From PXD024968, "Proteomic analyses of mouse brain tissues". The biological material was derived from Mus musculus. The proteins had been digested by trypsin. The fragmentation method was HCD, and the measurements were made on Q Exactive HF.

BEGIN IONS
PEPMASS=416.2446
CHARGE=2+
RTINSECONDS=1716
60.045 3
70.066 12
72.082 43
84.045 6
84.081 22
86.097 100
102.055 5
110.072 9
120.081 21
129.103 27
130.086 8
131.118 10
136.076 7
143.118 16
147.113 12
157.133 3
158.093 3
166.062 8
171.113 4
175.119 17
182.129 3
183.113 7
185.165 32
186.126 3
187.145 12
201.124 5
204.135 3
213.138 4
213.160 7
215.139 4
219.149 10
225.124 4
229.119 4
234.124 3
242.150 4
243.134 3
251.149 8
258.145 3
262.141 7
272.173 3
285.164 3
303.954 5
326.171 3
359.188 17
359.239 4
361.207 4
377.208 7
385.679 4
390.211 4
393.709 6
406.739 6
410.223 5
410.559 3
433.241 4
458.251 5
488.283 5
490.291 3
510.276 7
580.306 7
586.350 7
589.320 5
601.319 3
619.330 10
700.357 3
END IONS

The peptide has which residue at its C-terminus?
Lysine, symbol K.

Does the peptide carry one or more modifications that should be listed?
No.

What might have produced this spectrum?
  LVELTEK (good)

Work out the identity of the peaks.
147.113 (y(1) +K), 377.208 (y(3) +TE), 490.291 (y(4) +L), 619.330 (y(5) +E), 213.160 (b(2) +LV), 129.103 (y(1)-H2O), 130.086 (y(1)-NH3), 258.145 (y(2)-H2O), 359.188 (y(3)-H2O), 601.319 (y(5)-H2O), 185.165 (a(2)), 187.145 (int LT-CO), 201.124 (int VE-CO), 215.139 (int LT), 225.124 (int EL-H2O), 229.119 (int VE), 243.134 (int EL), 72.082 (imm. V), 84.045 (imm. E-H2O), 84.081 (imm. K-NH3), 86.097 (imm. L/I), 102.055 (imm. E)

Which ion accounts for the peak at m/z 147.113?
m/z 147.113 is labelled y(1), which refers to the last residue (K), charge 1+.

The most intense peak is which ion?
The ion observed at m/z 86.097 is imm. L/I. It represents the immonium ion of leucine or isoleucine.

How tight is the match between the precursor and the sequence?
The m/z should be 416.2447 in theory, so the error is -0.3 ppm.